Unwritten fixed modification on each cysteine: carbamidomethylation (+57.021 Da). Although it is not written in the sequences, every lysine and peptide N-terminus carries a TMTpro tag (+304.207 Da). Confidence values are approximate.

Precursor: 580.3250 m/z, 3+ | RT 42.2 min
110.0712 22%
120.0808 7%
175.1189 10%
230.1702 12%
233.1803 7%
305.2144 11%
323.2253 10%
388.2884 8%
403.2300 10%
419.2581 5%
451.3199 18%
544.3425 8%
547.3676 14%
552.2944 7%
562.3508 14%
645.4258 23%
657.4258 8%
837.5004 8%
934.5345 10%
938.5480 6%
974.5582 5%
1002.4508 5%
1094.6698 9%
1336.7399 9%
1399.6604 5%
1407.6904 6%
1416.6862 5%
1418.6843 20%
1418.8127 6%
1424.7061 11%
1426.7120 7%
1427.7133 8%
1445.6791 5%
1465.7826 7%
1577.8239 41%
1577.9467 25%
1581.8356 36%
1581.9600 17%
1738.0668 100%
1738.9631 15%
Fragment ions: y1 175.12, y3 403.23, y8 1002.45, b6 1336.74, b7 1465.78, prec 1738.96, imm. F 120.08, tag ion 305.21
Candidate: KSYSFDEVR (tentative, 60%)

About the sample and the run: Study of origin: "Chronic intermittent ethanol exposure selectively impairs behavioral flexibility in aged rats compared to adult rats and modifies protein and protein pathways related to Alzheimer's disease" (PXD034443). The specimen is from Rattus norvegicus. Experimental condition: material: hippocampus; time: aged (70 weeks old at start); tmt mix: ethanol gavage and water gavage rats; fraction: 6. The proteins had been digested by trypsin. Spectra were acquired on Q Exactive HF.